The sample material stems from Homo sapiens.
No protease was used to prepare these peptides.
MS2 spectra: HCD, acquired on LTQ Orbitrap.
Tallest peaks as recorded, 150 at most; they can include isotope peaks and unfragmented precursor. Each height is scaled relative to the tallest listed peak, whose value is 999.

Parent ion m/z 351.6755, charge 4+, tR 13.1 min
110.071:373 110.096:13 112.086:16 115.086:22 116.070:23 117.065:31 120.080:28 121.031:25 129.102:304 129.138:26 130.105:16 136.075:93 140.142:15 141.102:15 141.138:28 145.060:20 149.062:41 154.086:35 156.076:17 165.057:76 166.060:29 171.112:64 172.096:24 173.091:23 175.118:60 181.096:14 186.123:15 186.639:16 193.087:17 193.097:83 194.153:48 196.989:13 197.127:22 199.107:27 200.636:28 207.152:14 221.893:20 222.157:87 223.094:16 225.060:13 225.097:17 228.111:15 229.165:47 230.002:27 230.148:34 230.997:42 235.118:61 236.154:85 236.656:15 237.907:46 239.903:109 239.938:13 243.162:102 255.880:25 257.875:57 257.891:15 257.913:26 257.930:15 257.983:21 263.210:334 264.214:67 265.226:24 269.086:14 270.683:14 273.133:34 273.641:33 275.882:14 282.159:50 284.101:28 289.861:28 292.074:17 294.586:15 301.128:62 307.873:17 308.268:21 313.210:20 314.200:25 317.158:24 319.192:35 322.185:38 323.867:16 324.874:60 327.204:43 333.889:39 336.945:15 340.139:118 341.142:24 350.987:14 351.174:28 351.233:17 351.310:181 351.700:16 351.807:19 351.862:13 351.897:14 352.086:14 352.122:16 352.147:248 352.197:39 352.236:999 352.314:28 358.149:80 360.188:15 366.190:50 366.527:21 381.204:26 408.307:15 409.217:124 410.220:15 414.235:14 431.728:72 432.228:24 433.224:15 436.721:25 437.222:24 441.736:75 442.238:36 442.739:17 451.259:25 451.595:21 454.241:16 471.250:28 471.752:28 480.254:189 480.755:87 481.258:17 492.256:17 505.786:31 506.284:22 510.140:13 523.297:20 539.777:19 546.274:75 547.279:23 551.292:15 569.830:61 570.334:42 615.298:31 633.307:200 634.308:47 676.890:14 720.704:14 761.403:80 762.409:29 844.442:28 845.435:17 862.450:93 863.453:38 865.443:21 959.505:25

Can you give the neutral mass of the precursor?
A neutral mass of 1402.673 Da follows from (m/z − 1.00728) × 4.

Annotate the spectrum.
immonium H (110.071), y_5 (633.307), y_8 2+ (480.254), y_3 (409.217), y_7 (862.450), immonium Y (136.075), y_8 2+ M+1 (480.755), internal GYH (358.149), y_6 (761.403), y_4 (546.274), y_7 2+ (431.728), y_1 (175.118), y_9 3+ (366.190), y_5 M+1 (634.308), internal PTK (327.204), y_7 M+1 (863.453), y_2 (322.185), y_4 2+ (273.641), a_2 (117.065), y_6 M+1 (762.409), immonium F (120.080), y_7-H2O (844.442), y_8-H2O 2+ (471.250), y_8-H2O 2+ M+1 (471.752), y_6 2+ (381.204), y_8 (959.505), y_5 2+ (317.158), y_7 2+ M+1 (432.228), y_4 M+1 (547.279), y_9 3+ M+1 (366.527), b_2 (145.060), y_9-H2O 2+ (539.777), y_7-H2O M+1 (845.435), y_8 2+ M+2 (481.258), immonium R-NH3 (112.086), internal TKSH (454.241), b_4 2+ (223.094), y_3 M+1 (410.220), internal PTKSH (551.292), internal PTKS (414.235)

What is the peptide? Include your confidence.
SGYHPTKSHSFR
Reliability: secure